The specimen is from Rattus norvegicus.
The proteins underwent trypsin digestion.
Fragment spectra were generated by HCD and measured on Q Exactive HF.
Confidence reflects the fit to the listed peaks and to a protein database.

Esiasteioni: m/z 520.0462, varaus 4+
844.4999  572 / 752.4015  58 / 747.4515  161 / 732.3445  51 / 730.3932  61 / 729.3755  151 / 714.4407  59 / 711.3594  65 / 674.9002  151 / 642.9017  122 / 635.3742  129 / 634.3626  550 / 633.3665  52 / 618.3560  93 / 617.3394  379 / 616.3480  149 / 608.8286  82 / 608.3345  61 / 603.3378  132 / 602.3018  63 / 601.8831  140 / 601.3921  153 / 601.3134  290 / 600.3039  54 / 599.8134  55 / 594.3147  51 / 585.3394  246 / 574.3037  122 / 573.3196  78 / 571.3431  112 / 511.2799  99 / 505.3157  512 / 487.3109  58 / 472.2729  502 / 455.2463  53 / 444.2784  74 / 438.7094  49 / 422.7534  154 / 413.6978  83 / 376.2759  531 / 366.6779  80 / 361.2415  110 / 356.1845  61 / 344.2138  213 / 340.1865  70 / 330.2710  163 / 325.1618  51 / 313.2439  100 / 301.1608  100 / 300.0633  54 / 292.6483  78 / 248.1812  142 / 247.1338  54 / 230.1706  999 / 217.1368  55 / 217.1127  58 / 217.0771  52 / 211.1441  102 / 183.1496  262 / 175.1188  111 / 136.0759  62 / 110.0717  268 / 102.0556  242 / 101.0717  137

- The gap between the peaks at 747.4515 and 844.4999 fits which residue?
  Taking the difference yields 97.0484, in agreement with proline (P), residue mass 97.0528.

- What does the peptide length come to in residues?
  Its length is 11 residues.

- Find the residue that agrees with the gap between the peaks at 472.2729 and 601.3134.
  Peak-to-peak difference 129.0405; matches glutamate (E), residue mass 129.0426.

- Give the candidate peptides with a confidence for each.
  [TMT6plex]-NQEQM[Oxidation]K[TMT6plex]PLEEK[TMT6plex] (99%)

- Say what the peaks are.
  y1 +K[TMT6plex] 376.2759, y2 +E 505.3157, y3 +E 634.3626, y4 +L 747.4515, y5 +P 844.4999, y5^2 422.7534, y7^2 +M[Oxidation]K[TMT6plex] 674.9002, b1 +[TMT6plex]-N 344.2138, b2 +Q 472.2729, b3 +E 601.3134, b4 +Q 729.3755, b6^2 +M[Oxidation]K[TMT6plex] 617.3394, y2-H2O 487.3109, y3-H2O 616.3480, y7-CH4SO^2 642.9017, b2-NH3 455.2463, b4-H2O 711.3594, b6-H2O^2 608.3345, b6-NH3^2 608.8286, a2 444.2784, a3 573.3196, int. PL-CO 183.1496, int. PL 211.1441, int. PLE 340.1865, immonium Q 101.0717, immonium E 102.0556, intact tag 230.1706

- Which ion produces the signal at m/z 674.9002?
  That peak, m/z 674.9002, is y7^2: the last 7 residues (MKPLEEK), charge 2+.

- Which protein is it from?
  26S proteasome regulatory subunit 4 (Psmc1, P62193), residues 81 to 91.

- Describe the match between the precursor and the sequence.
  Error +3.0 ppm vs. calculated m/z 520.0446.